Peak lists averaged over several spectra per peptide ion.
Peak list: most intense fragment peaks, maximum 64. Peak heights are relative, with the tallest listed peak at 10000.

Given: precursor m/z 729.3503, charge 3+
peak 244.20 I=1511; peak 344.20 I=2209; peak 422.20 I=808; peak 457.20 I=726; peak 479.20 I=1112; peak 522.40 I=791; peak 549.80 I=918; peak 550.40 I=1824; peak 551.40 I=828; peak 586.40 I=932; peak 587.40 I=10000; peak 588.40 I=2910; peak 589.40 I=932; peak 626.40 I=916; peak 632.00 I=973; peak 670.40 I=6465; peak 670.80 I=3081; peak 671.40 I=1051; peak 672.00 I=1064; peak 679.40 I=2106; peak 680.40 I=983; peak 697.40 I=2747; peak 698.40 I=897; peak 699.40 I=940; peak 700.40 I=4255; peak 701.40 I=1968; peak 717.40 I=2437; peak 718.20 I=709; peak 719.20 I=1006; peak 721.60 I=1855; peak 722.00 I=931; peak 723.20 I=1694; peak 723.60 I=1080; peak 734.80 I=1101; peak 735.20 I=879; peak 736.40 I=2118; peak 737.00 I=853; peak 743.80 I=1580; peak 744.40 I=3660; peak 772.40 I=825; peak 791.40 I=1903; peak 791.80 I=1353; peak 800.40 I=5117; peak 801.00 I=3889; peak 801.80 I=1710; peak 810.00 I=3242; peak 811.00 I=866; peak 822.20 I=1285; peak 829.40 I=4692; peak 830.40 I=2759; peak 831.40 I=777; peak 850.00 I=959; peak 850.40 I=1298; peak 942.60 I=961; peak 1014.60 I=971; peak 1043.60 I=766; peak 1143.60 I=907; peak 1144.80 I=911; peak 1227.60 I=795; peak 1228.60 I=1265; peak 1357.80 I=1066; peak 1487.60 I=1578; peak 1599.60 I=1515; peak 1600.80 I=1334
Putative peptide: EYFGAFGEIETIELPMDPK (prob. 99%)
Molecular formula: C101H148N20O32S; Matched intensity: 57%; Residues whose order the peaks leave open: E1-A5, E8-I9, P15-D17, P18-K19
Marked peaks:
peak 244.20 I=1511 [y2]; peak 344.20 I=2209 [n/a]; peak 422.20 I=808 [b3-H2O]; peak 457.20 I=726 [n/a]; peak 479.20 I=1112 [b4-H2O]; peak 522.40 I=791 [y9++]; peak 549.80 I=918 [n/a]; peak 550.40 I=1824 [n/a]; peak 551.40 I=828 [n/a]; peak 586.40 I=932 [n/a]; peak 587.40 I=10000 [y5]; peak 588.40 I=2910 [y5 isotope]; peak 589.40 I=932 [n/a]; peak 626.40 I=916 [n/a]; peak 632.00 I=973 [n/a]; peak 670.40 I=6465 [b12-H2O++]; peak 670.80 I=3081 [n/a]; peak 671.40 I=1051 [n/a]; peak 672.00 I=1064 [n/a]; peak 679.40 I=2106 [b12++]; peak 680.40 I=983 [n/a]; peak 697.40 I=2747 [b6-H2O]; peak 698.40 I=897 [b6-H2O isotope]; peak 699.40 I=940 [n/a]; peak 700.40 I=4255 [y6]; peak 701.40 I=1968 [y6 isotope]; peak 717.40 I=2437 [n/a]; peak 718.20 I=709 [n/a]; peak 719.20 I=1006 [n/a]; peak 721.60 I=1855 [n/a]; peak 722.00 I=931 [n/a]; peak 723.20 I=1694 [n/a]; peak 723.60 I=1080 [precursor-H2O+++]; peak 734.80 I=1101 [b13-H2O++]; peak 735.20 I=879 [n/a]; peak 736.40 I=2118 [y13++]; peak 737.00 I=853 [n/a]; peak 743.80 I=1580 [b13++]; peak 744.40 I=3660 [n/a]; peak 772.40 I=825 [b7]; peak 791.40 I=1903 [b14-H2O++]; peak 791.80 I=1353 [n/a]; peak 800.40 I=5117 [b14++]; peak 801.00 I=3889 [n/a]; peak 801.80 I=1710 [n/a]; peak 810.00 I=3242 [y14++]; peak 811.00 I=866 [n/a]; peak 822.20 I=1285 [n/a]; peak 829.40 I=4692 [y7]; peak 830.40 I=2759 [y7 isotope]; peak 831.40 I=777 [n/a]; peak 850.00 I=959 [n/a]; peak 850.40 I=1298 [n/a]; peak 942.60 I=961 [y8]; peak 1014.60 I=971 [b9]; peak 1043.60 I=766 [y9]; peak 1143.60 I=907 [b10]; peak 1144.80 I=911 [n/a]; peak 1227.60 I=795 [n/a]; peak 1228.60 I=1265 [n/a]; peak 1357.80 I=1066 [b12]; peak 1487.60 I=1578 [n/a]; peak 1599.60 I=1515 [b14]; peak 1600.80 I=1334 [n/a]

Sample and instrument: Biological source: Danio rerio. The method of fragmentation was CID. Fragments were measured at unit resolution, so match them within 0.5 m/z.